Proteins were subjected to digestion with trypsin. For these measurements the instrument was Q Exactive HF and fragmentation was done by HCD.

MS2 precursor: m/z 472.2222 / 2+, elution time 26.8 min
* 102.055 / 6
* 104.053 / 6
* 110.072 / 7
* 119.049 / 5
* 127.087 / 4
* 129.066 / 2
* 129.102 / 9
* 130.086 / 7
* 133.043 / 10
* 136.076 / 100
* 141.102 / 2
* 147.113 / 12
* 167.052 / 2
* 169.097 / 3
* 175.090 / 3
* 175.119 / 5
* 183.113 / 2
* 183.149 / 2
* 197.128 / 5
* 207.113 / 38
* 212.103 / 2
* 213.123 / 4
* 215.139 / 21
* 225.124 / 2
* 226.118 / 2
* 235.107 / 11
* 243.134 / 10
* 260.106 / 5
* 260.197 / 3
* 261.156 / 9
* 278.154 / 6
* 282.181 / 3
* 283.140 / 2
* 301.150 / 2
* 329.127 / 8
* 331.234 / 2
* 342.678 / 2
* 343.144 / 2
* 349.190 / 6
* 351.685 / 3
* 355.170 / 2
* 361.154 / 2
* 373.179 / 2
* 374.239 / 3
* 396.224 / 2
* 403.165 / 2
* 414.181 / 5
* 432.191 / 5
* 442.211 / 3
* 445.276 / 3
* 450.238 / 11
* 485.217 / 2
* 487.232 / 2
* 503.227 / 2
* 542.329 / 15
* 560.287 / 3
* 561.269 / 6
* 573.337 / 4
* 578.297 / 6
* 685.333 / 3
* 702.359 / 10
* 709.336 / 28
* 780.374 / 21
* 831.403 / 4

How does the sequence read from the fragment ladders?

Precursor at m/z 472.2222 and 2+, hence neutral mass 942.430 Da.

y ions: C-terminus first, starting mass water plus a proton (19.018):
y1 147.113: +128.095 = K
y2 278.154: +131.041 = M
y3 349.190: +71.036 = A
y4 450.238: +101.048 = T
y5 578.297: +128.059 = Q
y6 709.336: +131.039 = M
y7 780.374: +71.038 = A
Last y ion to MH+: 163.06 = Y

Calculated mass 942.430 Da; matched peptide YAMQTAMK.

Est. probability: 99%
Interpreted peaks: 104.053 = imm. M | 129.102 = y1-H2O | 130.086 = y1-NH3 | 136.076 = imm. Y | 147.113 = y1 | 207.113 = a2 | 235.107 = b2 | 260.106 = internal MQ | 278.154 = y2 | 283.140 = internal QTA-H2O | 301.150 = internal QTA | 343.144 = internal MQT-H2O | 349.190 = y3 | 355.170 = y6(2+) | 361.154 = internal MQT | 432.191 = internal AMQT | 450.238 = y4 | 560.287 = y5-H2O | 561.269 = y5-NH3 | 578.297 = y5 | 709.336 = y6 | 780.374 = y7
Probable co-eluting peptide: LEC[Carbamidomethyl]PAINK/2 at m/z 472.75, with 243.134 = b2 | 261.156 = y2 | 374.239 = y3 | 403.165 = b3 | 445.276 = y4 | 542.329 = y5 | 702.359 = y6 | 831.403 = y7